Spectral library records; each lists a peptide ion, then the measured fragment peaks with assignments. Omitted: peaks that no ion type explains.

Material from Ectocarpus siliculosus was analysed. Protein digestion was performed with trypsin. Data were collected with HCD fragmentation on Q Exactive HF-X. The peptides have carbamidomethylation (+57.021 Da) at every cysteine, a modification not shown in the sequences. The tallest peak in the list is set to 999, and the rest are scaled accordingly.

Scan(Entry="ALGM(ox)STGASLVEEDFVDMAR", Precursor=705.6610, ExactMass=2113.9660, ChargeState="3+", ions={
    157.134: (308, "a2"),
    173.129: (241, "int. SL-CO"),
    175.119: (795, "y1"),
    183.113: (188, "int. SL-H2O"),
    185.129: (205, "b2"),
    201.124: (540, "int. SL"),
    229.119: (291, "int. VE"),
    246.157: (391, "y2"),
    377.195: (502, "y3"),
    389.185: (184, "b4"),
    492.223: (819, "y4"),
    591.292: (742, "y5"),
    720.354: (236, "y6-H2O"),
    738.361: (780, "y6"),
    774.336: (536, "b9-H2O"),
    792.341: (383, "b9"),
    853.386: (804, "y7"),
    887.427: (650, "b10-H2O"),
    905.446: (276, "b10"),
    964.417: (196, "y8-H2O"),
    982.422: (788, "y8"),
    1093.468: (278, "y9-H2O"),
    1111.469: (999, "y9"),
    1210.532: (219, "y10")
})
Estimated confidence: secure

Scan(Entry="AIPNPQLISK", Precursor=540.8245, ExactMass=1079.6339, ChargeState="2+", ions={
    84.045: (82, "immonium Q-NH3"),
    84.082: (194, "immonium K-NH3"),
    86.097: (999, "immonium L/I"),
    101.072: (92, "immonium Q"),
    129.103: (360, "y1-H2O"),
    130.087: (93, "y1-NH3"),
    147.113: (179, "y1"),
    157.134: (823, "a2"),
    184.109: (220, "int. PN-CO"),
    185.129: (253, "b2"),
    212.104: (874, "int. PN"),
    226.120: (73, "int. PQ"),
    234.146: (150, "y2"),
    339.204: (114, "int. PQL"),
    343.216: (99, "y6++"),
    347.230: (49, "y3"),
    400.235: (51, "y7++"),
    440.253: (39, "y8-NH3++"),
    448.765: (500, "y8++"),
    452.288: (83, "int. PQLI"),
    460.315: (69, "y4"),
    550.301: (92, "int. PNPQL"),
    663.382: (55, "int. PNPQLI"),
    685.426: (771, "y6"),
    799.471: (126, "y7"),
    896.523: (229, "y8")
})
Estimated confidence: secure

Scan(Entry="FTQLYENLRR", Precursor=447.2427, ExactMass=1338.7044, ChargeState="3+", ions={
    101.072: (58, "immonium Q"),
    112.088: (51, "immonium R-NH3"),
    120.081: (999, "immonium F"),
    136.076: (197, "immonium Y"),
    175.120: (295, "y1"),
    221.129: (210, "a2"),
    249.124: (49, "b2"),
    425.730: (172, "y6++"),
    482.273: (296, "y7++"),
    537.297: (100, "y8-H2O++"),
    537.791: (233, "y8-NH3++"),
    546.303: (373, "y8++"),
    596.827: (418, "y9++"),
    670.359: (59, "y5-NH3"),
    833.428: (51, "y6-NH3")
})
Estimated confidence: secure

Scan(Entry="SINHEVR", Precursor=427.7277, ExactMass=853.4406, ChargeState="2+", ions={
    86.097: (144, "immonium L/I"),
    87.056: (95, "immonium N"),
    110.072: (458, "immonium H"),
    112.087: (48, "immonium R-NH3"),
    158.093: (75, "y1-NH3"),
    173.129: (999, "a2"),
    175.119: (440, "y1"),
    201.124: (173, "b2"),
    270.649: (146, "y4++"),
    274.188: (208, "y2"),
    319.157: (122, "y5-NH3++"),
    327.670: (261, "y5++"),
    384.214: (55, "y6++"),
    403.230: (75, "y3"),
    418.723: (150, "parent-H2O++"),
    540.288: (172, "y4"),
    637.308: (41, "y5-NH3"),
    654.334: (264, "y5")
})
Estimated confidence: secure